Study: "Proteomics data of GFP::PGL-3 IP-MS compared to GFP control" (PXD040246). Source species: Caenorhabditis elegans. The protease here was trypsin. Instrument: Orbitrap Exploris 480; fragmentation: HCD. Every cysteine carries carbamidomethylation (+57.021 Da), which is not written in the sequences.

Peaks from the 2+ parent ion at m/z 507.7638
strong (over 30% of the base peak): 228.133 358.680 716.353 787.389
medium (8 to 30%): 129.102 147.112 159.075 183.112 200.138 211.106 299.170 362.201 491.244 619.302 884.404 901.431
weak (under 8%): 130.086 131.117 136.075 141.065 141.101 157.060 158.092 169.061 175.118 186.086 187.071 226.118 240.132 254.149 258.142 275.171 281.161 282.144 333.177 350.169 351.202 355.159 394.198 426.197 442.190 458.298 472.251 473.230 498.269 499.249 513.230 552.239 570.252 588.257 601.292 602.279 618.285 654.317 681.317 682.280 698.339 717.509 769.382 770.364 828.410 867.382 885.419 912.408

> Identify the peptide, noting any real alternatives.
LNAPQESQK
Assignment confidence: very strong

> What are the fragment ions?
147.112 -> y1 | 275.171 -> y2 | 362.201 -> y3 | 491.244 -> y4 | 619.302 -> y5 | 716.353 -> y6 | 358.680 -> y6^2 | 787.389 -> y7 | 394.198 -> y7^2 | 901.431 -> y8 | 228.133 -> b2 | 299.170 -> b3 | 129.102 -> y1-18 | 130.086 -> y1-17 | 258.142 -> y2-17 | 473.230 -> y4-18 | 601.292 -> y5-18 | 602.279 -> y5-17 | 698.339 -> y6-18 | 350.169 -> y6-17^2 | 769.382 -> y7-18 | 770.364 -> y7-17 | 884.404 -> y8-17 | 211.106 -> b2-17 | 281.161 -> b3-18 | 282.144 -> b3-17 | 200.138 -> a2 | 499.249 -> precursor-17^2 | 158.092 -> internal NA-28 | 186.086 -> internal NA | 226.118 -> internal PQ | 355.159 -> internal PQE | 426.197 -> internal APQE | 442.190 -> internal PQES | 570.252 -> internal PQESQ